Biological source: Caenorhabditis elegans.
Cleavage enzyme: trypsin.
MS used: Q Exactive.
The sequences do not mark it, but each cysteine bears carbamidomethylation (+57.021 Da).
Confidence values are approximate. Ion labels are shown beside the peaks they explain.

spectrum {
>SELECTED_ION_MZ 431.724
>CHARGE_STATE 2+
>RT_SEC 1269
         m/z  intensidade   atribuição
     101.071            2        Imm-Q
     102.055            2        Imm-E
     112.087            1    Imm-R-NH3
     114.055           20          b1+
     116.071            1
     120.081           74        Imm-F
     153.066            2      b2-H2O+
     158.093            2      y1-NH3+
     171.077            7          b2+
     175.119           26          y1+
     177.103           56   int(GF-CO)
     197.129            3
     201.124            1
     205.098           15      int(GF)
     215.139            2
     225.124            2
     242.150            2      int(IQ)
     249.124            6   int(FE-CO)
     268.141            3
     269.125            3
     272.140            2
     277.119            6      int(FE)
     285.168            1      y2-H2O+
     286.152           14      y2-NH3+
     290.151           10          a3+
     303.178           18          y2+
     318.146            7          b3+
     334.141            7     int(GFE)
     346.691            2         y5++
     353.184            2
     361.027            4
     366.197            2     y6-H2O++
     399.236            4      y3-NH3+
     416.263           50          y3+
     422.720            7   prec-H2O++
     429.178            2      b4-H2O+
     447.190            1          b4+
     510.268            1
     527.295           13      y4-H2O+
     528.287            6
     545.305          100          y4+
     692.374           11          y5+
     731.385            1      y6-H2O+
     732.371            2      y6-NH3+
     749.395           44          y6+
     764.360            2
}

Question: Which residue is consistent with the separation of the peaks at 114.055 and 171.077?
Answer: A residue mass of 57.021, that of glycine (G), matches the observed gap of 57.022.

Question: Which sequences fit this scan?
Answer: [Acetyl]-AGFEIQR
Chance of being right: 99%

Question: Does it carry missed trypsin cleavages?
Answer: No missed sites.

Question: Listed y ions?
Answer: y1, y2, y3, y4, y5 and y6.

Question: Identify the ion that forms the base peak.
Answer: The peak at m/z 545.305 comes from y4+, that is, the last 4 residues (EIQR), charge 1+.

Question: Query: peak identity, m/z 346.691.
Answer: m/z 346.691 is y5++: the last 5 residues (FEIQR), charge 2+.